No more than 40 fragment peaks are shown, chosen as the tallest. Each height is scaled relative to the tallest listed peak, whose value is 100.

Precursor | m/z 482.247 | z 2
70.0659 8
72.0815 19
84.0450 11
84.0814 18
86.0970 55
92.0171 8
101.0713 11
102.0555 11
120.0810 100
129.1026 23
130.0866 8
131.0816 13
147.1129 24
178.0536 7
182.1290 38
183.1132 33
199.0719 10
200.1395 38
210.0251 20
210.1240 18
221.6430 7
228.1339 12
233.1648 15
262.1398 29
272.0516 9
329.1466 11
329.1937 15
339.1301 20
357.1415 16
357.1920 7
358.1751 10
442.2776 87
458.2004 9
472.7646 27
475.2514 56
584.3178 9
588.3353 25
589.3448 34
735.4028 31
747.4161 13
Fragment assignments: y4 442.2776; y4++ 221.6430; y5 +F 589.3448; y7 +GT 747.4161; b2-H2O 199.0719; b4-H2O 357.1415; a1 102.0555; imm. P 70.0659; imm. E-H2O 84.0450; imm. L/I 86.0970; imm. F 120.0810
Rank 1: ESGTFPGRI
How sure: 90%
Molecular formula: C42H66N12O14; Share of listed intensity explained: 38%; Bonds covered: 3 of 8; Order not fixed by the main ion series: E1-S2, G3-T4, P6-I9

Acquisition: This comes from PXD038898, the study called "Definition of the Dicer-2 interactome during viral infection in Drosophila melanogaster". The material is from Drosophila melanogaster. The sample: material: whole adult flies; extract: anti-GFP immunoprecipitate. The enzyme used for digestion was trypsin. Note that the instrument was Q Exactive.